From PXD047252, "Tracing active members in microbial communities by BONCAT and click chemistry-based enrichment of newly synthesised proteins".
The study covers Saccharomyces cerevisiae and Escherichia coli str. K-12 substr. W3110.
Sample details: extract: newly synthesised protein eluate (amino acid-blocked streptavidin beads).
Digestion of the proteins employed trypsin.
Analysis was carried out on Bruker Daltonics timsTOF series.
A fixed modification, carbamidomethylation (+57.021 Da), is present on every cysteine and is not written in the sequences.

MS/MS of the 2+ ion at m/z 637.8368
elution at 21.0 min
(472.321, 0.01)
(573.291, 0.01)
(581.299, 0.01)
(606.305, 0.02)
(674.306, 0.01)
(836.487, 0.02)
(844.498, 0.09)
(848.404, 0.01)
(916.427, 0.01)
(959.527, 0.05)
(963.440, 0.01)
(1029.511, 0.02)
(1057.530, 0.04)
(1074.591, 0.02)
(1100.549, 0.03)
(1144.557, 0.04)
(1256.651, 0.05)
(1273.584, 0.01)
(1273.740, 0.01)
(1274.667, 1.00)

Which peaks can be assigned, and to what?
y4+ = 472.321 | y10++ = 581.299 | b6+ = 674.306 | y7+ = 844.498 | b8+ = 916.427 | y8+ = 959.527 | b9+ = 1029.511 | y9-NH3+ = 1057.530 | b10+ = 1100.549 | y10-NH3+ = 1144.557 | parent+ = 1274.667

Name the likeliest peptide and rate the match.
LSDDSRELLAR
Chance of being right: 0.99

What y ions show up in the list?
y4, y7, y8 and y10.

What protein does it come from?
ATP phosphoribosyltransferase (hisG, Q8X8T4, Escherichia coli), residues 17 to 27 (shared; other genes: 1).

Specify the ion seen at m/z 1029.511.
mz=1029.511; ion=b9+; description=the first 9 residues (LSDDSRELL), charge 1+